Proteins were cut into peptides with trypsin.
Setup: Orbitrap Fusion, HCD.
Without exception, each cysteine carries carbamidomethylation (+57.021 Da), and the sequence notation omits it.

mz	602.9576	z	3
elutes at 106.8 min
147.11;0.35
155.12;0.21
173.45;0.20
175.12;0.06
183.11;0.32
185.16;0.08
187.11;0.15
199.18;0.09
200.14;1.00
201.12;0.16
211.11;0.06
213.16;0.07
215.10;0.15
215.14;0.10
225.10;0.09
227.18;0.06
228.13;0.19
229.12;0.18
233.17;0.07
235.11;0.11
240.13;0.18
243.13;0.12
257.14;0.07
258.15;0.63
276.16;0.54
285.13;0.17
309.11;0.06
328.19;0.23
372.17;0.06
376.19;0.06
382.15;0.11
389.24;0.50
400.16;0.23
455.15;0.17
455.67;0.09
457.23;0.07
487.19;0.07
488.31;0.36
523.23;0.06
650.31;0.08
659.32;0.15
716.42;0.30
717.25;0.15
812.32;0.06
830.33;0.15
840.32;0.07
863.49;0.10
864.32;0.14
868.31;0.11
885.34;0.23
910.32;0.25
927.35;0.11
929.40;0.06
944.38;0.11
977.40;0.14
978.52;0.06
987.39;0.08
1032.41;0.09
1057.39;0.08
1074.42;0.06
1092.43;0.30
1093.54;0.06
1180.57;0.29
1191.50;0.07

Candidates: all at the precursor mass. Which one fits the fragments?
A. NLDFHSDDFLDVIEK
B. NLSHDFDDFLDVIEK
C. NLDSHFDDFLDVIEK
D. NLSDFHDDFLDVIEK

A
Matched b and y ion counts: 12 for A, 10 for B, 10 for C and 10 for D.

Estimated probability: 99%
Identified fragments: 147.11 -> y(1) | 185.16 -> internal-VI-CO | 187.11 -> internal-DV-CO | 200.14 -> a(2) | 201.12 -> internal-LD-CO | 211.11 -> b(2)-NH3 | 213.16 -> internal-VI | 215.10 -> internal-DV | 215.14 -> internal-IE-CO | 225.10 -> internal-HS | 228.13 -> b(2) | 229.12 -> internal-LD | 243.13 -> internal-IE | 257.14 -> internal-FH-CO | 258.15 -> y(2)-H2O | 276.16 -> y(2) | 285.13 -> internal-FH | 328.19 -> internal-LDV | 372.17 -> internal-FHS | 376.19 -> internal-LDF | 389.24 -> y(3) | 400.16 -> internal-DFH | 455.15 -> internal-HSDD | 457.23 -> internal-DVIE | 487.19 -> internal-DFHS | 488.31 -> y(4) | 650.31 -> y(11)-H2O²⁺ | 659.32 -> y(11)²⁺ | 716.42 -> y(6) | 812.32 -> b(7)-NH3 | 863.49 -> y(7) | 927.35 -> b(8)-NH3 | 944.38 -> b(8) | 978.52 -> y(8) | 1074.42 -> b(9)-NH3 | 1093.54 -> y(9) | 1180.57 -> y(10)